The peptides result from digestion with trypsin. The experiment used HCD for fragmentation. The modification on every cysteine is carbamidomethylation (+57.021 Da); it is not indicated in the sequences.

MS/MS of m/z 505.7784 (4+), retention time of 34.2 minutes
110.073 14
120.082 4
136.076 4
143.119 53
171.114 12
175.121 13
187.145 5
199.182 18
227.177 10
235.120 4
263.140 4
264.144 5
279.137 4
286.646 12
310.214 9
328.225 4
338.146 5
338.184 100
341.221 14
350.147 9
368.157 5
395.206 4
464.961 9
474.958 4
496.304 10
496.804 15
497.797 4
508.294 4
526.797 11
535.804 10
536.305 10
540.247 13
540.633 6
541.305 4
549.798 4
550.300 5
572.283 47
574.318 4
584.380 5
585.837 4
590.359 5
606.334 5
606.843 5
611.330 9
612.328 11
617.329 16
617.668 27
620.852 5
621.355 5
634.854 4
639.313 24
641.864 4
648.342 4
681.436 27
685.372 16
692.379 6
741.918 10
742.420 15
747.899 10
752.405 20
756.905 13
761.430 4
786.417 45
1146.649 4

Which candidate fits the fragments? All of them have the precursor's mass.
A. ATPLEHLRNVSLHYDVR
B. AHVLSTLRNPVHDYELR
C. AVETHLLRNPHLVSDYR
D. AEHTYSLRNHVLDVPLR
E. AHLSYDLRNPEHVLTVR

C fits best.

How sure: confident
Labelled peaks: 175.121 [y1] | 338.184 [y2] | 540.247 [y4] | 639.313 [y5] | 752.405 [y6] | 685.372 [y11²⁺] | 741.918 [y12²⁺] | 540.633 [y13³⁺] | 574.318 [y14³⁺] | 617.329 [y15³⁺] | 171.114 [b2] | 634.854 [b11²⁺] | 143.119 [a2] | 199.182 [LL-CO internal] | 227.177 [LL internal] | 235.120 [PH internal] | 350.147 [ETH-H2O internal] | 368.157 [ETH internal] | 110.073 [immonium H] | 136.076 [immonium Y] | 617.668 [y15³⁺ iso1] | 742.420 [y12²⁺ iso1]